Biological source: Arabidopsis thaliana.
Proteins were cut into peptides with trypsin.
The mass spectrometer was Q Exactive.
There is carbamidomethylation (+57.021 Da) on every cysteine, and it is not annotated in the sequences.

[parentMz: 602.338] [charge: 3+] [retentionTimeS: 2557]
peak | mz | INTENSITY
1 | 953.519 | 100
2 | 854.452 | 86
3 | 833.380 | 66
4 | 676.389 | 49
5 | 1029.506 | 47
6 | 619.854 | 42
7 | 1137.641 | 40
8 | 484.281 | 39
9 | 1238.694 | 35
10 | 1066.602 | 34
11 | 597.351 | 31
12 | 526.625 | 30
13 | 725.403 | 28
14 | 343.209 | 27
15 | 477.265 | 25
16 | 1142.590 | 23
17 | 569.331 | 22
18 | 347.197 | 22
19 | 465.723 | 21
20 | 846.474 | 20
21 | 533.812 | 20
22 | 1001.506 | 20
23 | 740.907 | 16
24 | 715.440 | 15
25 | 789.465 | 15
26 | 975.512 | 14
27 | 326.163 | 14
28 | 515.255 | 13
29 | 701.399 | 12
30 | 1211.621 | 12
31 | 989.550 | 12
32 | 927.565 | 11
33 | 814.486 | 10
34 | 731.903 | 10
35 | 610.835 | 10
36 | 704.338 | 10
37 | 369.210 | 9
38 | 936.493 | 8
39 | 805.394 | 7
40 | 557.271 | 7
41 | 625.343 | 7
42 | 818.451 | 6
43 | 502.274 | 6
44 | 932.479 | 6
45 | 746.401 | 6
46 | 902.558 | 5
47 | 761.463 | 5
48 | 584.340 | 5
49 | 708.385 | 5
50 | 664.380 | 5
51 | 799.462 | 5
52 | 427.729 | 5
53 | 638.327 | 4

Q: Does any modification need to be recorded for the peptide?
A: No reportable modification.

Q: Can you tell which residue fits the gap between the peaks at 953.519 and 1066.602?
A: The match is leucine or isoleucine (L/I): gap 113.083, residue mass 113.084.

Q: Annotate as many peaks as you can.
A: y3+ = 347.197, y7++ = 427.729, y8++ = 477.265, y14+++ = 526.625, y9++ = 533.812, y10++ = 569.331, y5+ = 597.351, y11-H2O++ = 610.835, y11++ = 619.854, y12++ = 676.389, y6-NH3+ = 708.385, y6+ = 725.403, y13-H2O++ = 731.903, y13++ = 740.907, y7+ = 854.452, y8-NH3+ = 936.493, y8+ = 953.519, y9+ = 1066.602, y10+ = 1137.641, y11+ = 1238.694

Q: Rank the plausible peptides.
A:
#1 GLGPELTAIVEQLHATR	0.99
Probable second peptide in the scan: GIDRDFEPVLSMTPLN, 3+, precursor 601.97. Ions: b5+ = 557.271, b6+ = 704.338, b7+ = 833.380, b9+ = 1029.506, b10+ = 1142.590